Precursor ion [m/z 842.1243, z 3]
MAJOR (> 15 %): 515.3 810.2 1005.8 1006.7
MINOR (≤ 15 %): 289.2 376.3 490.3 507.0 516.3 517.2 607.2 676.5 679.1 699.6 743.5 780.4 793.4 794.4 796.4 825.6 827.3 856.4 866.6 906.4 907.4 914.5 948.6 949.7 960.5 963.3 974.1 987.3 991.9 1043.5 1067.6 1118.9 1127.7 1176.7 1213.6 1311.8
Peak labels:
mz,ion
1005.8,b17++
515.3,y4
810.2,b14++
866.6,b15++
1118.9,b19++
856.4,b6
699.6,y12++
743.5,b5
793.4,y6
516.3,y4 isotope
1043.5,y8
1311.8,b11
1127.7,b9
607.2,y10++
906.4,y7
1213.6,y10
289.2,y2
Ranked matches:
1) (tmt)-GTELLLGVDALGLHIYDPENR, probability 99%
Molecular formula: C110[13C]4H183N28[15N]O35
Calculated monoisotopic mass: 2523.3536 Da
Precursor error: -1.0 ppm
Matched intensity: 64%
Backbone bonds with an ion: 9 of 20
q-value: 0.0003
Taxon: Homo sapiens
Residues the ladder does not order: G1-L5, G7-D9, A10-L11, G12-L13, Y16-D17, P18-E19, N20-R21

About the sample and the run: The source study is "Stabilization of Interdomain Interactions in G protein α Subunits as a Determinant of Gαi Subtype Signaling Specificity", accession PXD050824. The sample is from Homo sapiens. The proteins had been digested by trypsin. Instrument used: Orbitrap Fusion. Fragmentation used: CID. Fragment masses are of low resolution, good to about 0.5 m/z.